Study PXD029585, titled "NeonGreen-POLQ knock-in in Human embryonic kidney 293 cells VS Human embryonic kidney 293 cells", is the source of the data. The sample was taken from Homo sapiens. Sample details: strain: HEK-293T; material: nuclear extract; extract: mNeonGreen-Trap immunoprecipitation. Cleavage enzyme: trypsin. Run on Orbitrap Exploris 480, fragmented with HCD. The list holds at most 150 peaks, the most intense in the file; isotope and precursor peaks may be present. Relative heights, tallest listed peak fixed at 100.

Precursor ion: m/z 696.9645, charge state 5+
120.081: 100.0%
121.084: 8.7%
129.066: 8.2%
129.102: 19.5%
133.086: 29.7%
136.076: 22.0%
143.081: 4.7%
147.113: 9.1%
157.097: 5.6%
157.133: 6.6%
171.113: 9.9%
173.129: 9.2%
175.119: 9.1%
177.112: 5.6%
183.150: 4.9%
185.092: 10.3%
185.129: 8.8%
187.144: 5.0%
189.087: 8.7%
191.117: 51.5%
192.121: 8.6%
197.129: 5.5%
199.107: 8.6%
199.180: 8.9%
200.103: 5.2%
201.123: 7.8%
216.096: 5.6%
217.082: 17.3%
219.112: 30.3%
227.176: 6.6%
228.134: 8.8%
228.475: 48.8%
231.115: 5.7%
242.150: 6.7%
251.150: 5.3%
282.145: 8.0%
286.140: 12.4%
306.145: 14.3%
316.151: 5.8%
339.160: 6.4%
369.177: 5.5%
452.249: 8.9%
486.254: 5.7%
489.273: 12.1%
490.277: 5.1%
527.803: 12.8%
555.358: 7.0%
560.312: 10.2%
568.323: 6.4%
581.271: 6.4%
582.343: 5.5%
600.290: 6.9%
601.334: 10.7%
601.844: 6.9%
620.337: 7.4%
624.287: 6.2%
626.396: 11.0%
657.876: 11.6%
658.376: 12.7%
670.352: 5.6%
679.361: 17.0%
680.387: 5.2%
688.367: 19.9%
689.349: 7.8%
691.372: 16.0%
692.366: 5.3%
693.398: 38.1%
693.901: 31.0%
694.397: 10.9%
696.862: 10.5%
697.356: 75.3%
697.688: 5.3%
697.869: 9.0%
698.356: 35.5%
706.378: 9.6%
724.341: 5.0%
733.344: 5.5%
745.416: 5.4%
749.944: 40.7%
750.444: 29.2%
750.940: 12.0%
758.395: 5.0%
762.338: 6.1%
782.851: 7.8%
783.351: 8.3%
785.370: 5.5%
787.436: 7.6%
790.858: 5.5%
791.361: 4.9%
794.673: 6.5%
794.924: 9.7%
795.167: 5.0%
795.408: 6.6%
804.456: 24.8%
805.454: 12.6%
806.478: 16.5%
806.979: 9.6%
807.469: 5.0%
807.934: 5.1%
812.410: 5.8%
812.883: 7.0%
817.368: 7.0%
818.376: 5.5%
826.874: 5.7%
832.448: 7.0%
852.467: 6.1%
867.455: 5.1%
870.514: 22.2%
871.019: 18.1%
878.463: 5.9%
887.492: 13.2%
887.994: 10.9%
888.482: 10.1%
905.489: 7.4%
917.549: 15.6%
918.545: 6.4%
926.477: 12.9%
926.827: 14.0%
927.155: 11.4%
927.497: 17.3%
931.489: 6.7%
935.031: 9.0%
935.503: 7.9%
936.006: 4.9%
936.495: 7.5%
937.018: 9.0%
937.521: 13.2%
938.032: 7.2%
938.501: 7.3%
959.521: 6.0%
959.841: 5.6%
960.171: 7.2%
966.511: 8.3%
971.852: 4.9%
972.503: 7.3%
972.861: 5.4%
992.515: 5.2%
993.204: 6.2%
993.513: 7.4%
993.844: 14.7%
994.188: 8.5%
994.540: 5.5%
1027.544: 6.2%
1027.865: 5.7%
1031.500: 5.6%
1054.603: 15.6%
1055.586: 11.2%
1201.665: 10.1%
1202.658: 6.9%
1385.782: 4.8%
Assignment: AFSPTTVNTGRGM[Oxidation]EFEGAIIALFHLLATRTDK
ID confidence: near certain
Molecular formula: C155H246N42O47S | Calculated mass: 3479.7871 Da | Error: -0.3 ppm | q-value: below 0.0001 | Precursor neutral mass: 3479.786 Da | Stretches of unproven order: A1-F2, P4-T5, T9-E14, G17-A18, T28-D31
Fragment assignments:
  147.113 y1
  620.337 y5
  691.372 y6
  804.456 y7
  917.549 y8
  1054.603 y9
  527.803 y9^2
  1201.665 y10
  601.334 y10^2
  657.876 y11^2
  1385.782 y12
  693.398 y12^2
  749.944 y13^2
  806.478 y14^2
  870.514 y16^2
  935.031 y17^2
  888.482 y24^3
  926.477 y25^3
  959.521 y26^3
  993.204 y27^3
  219.112 b2
  306.145 b3
  733.344 b14^2
  129.102 y1-H2O
  787.436 y7-NH3
  724.341 b14-H2O^2
  191.117 a2
  129.066 internal GA
  157.097 internal SP-CO
  157.133 internal AI-CO
  171.113 internal PT-CO
  173.129 internal TV-CO
  185.092 internal SP
  185.129 internal AI
  189.087 internal TD-CO
  199.107 internal PT
  199.180 internal II-CO
  201.123 internal TV
  216.096 internal NT
  217.082 internal TD
  227.176 internal II
  242.150 internal GAI
  251.150 internal HL
  286.140 internal SPT
  120.081 imm F
  121.084 imm F M+1
  192.121 a2 M+1
  658.376 y11^2 M+1
  693.901 y12^2 M+1
  694.397 y12^2 M+2
  750.444 y13^2 M+1
  750.940 y13^2 M+2
  805.454 y7 M+1
  806.979 y14^2 M+1
  871.019 y16^2 M+1
  918.545 y8 M+1
  1202.658 y10 M+1